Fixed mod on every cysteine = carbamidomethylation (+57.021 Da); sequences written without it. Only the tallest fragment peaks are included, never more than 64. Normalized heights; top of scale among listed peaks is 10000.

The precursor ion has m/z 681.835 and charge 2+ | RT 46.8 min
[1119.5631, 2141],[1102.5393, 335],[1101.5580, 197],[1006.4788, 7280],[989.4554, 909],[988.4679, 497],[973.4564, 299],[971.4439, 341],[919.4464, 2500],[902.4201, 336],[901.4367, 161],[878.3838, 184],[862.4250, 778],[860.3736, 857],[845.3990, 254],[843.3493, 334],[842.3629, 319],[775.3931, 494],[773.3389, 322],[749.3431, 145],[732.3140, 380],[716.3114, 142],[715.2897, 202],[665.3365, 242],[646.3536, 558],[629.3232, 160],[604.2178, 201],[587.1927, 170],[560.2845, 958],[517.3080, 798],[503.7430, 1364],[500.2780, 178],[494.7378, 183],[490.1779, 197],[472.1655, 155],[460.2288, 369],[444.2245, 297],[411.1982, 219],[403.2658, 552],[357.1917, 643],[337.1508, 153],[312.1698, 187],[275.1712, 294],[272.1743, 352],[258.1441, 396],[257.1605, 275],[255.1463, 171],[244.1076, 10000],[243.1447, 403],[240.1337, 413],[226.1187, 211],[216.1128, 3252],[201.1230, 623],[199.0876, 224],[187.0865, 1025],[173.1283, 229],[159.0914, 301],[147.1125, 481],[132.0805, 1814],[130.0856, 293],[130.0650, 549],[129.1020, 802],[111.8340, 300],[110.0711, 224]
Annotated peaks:
129.1020: y1-18
130.0856: y1-17
147.1125: y1
159.0914: W immonium
173.1283: internal-IS-28
201.1230: internal-IS
216.1128: a2
243.1447: internal-NK
244.1076: b2
257.1605: y2-18
258.1441: y2-17
275.1712: y2
357.1917: b3
403.2658: y3
444.2245: b4
460.2288: y8^2
494.7378: y9-18^2
500.2780: y4-17
503.7430: y9^2
517.3080: y4
560.2845: y10^2
629.3232: y5-17
646.3536: y5
775.3931: y6
845.3990: y7-17
862.4250: y7
901.4367: y8-18
902.4201: y8-17
919.4464: y8
988.4679: y9-18
989.4554: y9-17
1006.4788: y9
1101.5580: y10-18
1102.5393: y10-17
1119.5631: y10
Likeliest peptide: GWISGSEENKQK [0.99]
Modifications: none; Share of listed intensity explained: 79%; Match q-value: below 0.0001; Protein: Myoferlin (Myof, Q69ZN7); Location: 1806-1817; Protein's organism: Mus musculus; Residues whose order the peaks leave open: G1-W2

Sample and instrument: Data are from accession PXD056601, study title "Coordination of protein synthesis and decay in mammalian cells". Species of origin: Mus musculus. The protease here was trypsin. Instrument: Orbitrap Exploris 480; fragmentation: HCD.